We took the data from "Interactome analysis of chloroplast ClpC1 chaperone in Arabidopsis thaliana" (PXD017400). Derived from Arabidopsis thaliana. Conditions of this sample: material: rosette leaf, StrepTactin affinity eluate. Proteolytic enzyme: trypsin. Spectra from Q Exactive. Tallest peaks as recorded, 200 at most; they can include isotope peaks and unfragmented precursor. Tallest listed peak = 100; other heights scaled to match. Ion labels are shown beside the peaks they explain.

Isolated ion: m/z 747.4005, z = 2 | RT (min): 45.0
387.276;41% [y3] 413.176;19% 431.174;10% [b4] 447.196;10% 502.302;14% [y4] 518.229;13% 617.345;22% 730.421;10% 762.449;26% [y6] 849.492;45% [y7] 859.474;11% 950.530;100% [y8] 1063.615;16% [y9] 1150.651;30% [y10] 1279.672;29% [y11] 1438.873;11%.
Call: DVESLTSFLN(deam)LVR (0.98)
Calculated mass: 1492.7773 Da
Precursor mass error: +6.1 ppm
Cleavages seen: 8 of 12
Observed mass: 1492.786 Da